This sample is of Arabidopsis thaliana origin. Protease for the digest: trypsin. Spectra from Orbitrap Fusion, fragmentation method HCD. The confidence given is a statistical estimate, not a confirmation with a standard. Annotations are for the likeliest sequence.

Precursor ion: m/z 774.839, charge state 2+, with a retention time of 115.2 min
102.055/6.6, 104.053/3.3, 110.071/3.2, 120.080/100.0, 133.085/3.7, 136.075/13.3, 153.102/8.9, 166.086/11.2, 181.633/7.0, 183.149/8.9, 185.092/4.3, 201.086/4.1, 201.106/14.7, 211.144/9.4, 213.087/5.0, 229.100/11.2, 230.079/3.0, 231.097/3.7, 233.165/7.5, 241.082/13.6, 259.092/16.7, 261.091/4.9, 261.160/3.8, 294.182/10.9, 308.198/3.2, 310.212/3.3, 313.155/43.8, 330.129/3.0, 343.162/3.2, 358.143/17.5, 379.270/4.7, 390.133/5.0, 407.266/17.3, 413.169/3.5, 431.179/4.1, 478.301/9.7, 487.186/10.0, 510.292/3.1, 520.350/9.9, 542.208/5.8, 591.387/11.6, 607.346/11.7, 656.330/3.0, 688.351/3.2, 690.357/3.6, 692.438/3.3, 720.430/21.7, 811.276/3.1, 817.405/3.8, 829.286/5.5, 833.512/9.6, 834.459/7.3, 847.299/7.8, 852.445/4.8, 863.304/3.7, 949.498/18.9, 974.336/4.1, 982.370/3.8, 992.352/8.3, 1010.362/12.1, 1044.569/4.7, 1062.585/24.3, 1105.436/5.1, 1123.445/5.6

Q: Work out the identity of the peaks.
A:
mz,ion
166.086,y1
313.155,y2
231.097,b2
431.179,b4
847.299,b8
1010.362,b9
1123.445,b10
213.087,b2-H2O
413.169,b4-H2O
542.208,b5-H2O
829.286,b8-H2O
992.352,b9-H2O
1105.436,b10-H2O
102.055,a1
982.370,a9
330.129,internal AEE
120.080,F immonium
136.075,Y immonium

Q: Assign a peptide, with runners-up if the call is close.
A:
1. ETAEEDDGYLIFF - 99%

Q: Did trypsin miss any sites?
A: There are none.

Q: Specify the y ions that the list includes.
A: y1 and y2.

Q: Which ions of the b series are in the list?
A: b2, b4, b8, b9 and b10.

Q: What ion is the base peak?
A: Ion: F immonium. m/z: 120.080. Corresponds to the immonium ion of phenylalanine.